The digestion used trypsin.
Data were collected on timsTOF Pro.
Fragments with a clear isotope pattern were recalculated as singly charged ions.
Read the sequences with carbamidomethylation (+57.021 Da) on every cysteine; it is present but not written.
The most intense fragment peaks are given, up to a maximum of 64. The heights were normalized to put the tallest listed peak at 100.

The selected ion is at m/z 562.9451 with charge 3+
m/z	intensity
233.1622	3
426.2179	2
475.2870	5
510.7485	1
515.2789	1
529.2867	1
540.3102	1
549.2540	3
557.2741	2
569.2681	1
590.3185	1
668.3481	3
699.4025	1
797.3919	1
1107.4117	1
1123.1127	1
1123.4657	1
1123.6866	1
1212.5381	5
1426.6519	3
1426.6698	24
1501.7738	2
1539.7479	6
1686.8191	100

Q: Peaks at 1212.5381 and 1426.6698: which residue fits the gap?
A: Gap: 214.1317 | Match: lysine (K) with hydroxyisobutyrylation | Residue mass: 214.1317

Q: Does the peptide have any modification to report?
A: Yes (hydroxyisobutyrylation on K3).

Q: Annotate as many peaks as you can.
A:
233.1622,a2
426.2179,y3
475.2870,b3
549.2540,y8²⁺
557.2741,p-NH3³⁺
590.3185,b4
668.3481,y5
797.3919,y6
1212.5381,y9
1426.6698,y10
1539.7479,y11
1686.8191,p

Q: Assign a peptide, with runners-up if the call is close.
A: FIK(+86.04)DNWEELHNR - 90%

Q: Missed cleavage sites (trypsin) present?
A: Missed cleavages: none.

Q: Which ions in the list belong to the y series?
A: y3, y5, y6, y8, y9, y10 and y11.

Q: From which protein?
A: Puromycin-sensitive aminopeptidase (Npepps, Q11011), residues 831 to 842.